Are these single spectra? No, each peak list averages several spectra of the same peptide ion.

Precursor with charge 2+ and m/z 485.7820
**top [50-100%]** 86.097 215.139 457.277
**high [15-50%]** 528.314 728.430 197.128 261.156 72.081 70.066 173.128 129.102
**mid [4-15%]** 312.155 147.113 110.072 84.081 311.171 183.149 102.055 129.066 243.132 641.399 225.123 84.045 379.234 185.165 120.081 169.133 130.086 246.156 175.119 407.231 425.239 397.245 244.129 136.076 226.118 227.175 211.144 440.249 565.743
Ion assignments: 147.113 (y1) | 261.156 (y2) | 457.277 (y4) | 528.314 (y5) | 641.399 (y6) | 728.430 (y7) | 243.132 (b2) | 129.102 (y1-H2O) | 130.086 (y1-NH3) | 244.129 (y2-NH3) | 440.249 (y4-NH3) | 225.123 (b2-H2O) | 312.155 (b3-H2O) | 425.239 (b4-H2O) | 102.055 (a1) | 215.139 (a2) | 169.133 (int. PV-CO) | 197.128 (int. PV) | 311.171 (int. PVN) | 70.066 (immonium P) | 72.081 (immonium V) | 84.045 (immonium E-H2O) | 84.081 (immonium K-NH3) | 86.097 (immonium L/I)
ID: EISLAPVNK
How sure: confident
PTMs: none | Elemental formula: C43H75N11O14 | Intensity explained: 83% | Cleavages seen: 6 of 8 | Source protein: Multidrug export protein EmrA (emrA, P27303)

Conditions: The sample is from Escherichia coli. Fragmentation mode: HCD.